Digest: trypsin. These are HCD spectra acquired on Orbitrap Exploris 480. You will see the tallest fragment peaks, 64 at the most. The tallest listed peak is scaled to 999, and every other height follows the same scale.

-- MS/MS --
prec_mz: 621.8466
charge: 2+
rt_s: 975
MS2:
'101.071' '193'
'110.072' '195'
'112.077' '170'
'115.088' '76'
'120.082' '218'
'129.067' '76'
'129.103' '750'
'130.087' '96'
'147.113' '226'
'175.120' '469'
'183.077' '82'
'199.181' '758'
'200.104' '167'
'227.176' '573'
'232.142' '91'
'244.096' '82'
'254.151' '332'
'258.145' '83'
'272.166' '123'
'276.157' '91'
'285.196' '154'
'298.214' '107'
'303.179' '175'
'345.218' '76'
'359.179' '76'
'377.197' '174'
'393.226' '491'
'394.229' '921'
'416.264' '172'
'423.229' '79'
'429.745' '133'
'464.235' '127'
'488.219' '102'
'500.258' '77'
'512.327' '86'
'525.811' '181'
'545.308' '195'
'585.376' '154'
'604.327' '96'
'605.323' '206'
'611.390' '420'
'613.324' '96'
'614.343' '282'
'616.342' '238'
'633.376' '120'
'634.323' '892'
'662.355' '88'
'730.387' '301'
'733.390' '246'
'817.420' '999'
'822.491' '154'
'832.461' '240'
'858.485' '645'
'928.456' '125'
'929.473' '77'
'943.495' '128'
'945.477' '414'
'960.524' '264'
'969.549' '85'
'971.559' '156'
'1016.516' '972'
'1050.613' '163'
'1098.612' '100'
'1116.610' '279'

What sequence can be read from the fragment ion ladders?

The neutral mass calculated from the precursor m/z 621.8466 and charge 2+ is 1241.679 Da.

Beginning at water plus a proton (19.018), read the y ions from the C-terminus:
y1 175.120: +156.102 = R
y2 232.142: +57.022 = G
y3 303.179: +71.037 = A
y4 416.264: +113.085 = L/I
y5 545.308: +129.044 = E
y6 616.342: +71.034 = A
y7 730.387: +114.045 = N
y8 817.420: +87.033 = S
y9 945.477: +128.057 = Q
y10 1016.516: +71.039 = A
Step from the last y ion to MH+: 226.17 = perhaps L/I + L/I

Reading the b ions from the N-terminus, with a proton (1.007) as the start:
b2 227.176: +226.169 = perhaps L/I + L/I
b3 298.214: +71.038 = A

Result: [226.169]AQSNAELAGR, incomplete where a mass is shown. L is written for L/I.

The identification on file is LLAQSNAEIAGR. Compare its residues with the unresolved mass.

The gap of 226.169 is LL, calculated 226.168.
Whole peptide: calculated 1241.673 Da, measured 1241.679.

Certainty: secure
Assignments: 175.120 [y1] | 232.142 [y2] | 303.179 [y3] | 416.264 [y4] | 545.308 [y5] | 616.342 [y6] | 730.387 [y7] | 817.420 [y8] | 945.477 [y9] | 1016.516 [y10] | 227.176 [b2] | 298.214 [b3] | 928.456 [y9-NH3] | 464.235 [y9-H2O(2+)] | 199.181 [a2] | 101.071 [Imm-Q]